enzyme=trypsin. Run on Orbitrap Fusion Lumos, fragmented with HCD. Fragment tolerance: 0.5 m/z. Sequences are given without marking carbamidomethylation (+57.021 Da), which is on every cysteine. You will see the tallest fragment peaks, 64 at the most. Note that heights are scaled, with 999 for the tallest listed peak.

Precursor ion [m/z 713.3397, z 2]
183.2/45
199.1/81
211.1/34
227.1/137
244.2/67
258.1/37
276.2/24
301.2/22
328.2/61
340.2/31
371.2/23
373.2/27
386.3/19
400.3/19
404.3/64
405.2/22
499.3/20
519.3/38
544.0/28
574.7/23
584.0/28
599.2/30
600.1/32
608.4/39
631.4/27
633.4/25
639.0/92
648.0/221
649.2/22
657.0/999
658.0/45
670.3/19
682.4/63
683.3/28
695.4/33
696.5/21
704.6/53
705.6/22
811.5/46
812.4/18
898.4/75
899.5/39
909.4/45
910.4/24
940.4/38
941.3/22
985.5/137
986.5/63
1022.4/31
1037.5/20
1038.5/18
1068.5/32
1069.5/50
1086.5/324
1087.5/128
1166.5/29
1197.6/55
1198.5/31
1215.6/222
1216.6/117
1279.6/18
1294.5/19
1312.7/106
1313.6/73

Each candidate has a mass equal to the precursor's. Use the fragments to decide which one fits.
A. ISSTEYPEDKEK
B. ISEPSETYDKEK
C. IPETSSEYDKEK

Answer: C
Counting the matched b and y ions gives 10 for A, 8 for B and 17 for C.

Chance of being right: 99%
Peaks accounted for: [(657.0, "y11(2+)"), (1086.5, "y9"), (1215.6, "y10"), (648.0, "y11-H2O(2+)"), (985.5, "y8"), (1087.5, "y9 13C"), (1216.6, "y10 13C"), (1312.7, "y11"), (898.4, "y7"), (1313.6, "y11 13C"), (404.3, "y3"), (986.5, "y8 13C"), (682.4, "y5"), (1197.6, "y10-H2O"), (704.6, "parent-H2O(2+)"), (1069.5, "y9-NH3"), (811.5, "y6"), (183.2, "a2"), (608.4, "y10(2+)"), (899.5, "y7 13C"), (519.3, "y4"), (258.1, "y2-H2O"), (211.1, "b2"), (1068.5, "y9-H2O"), (340.2, "b3"), (1022.4, "b9"), (683.3, "y5 13C"), (276.2, "y2"), (405.2, "y3 13C"), (386.3, "y3-H2O"), (812.4, "y6 13C"), (1279.6, "b11")]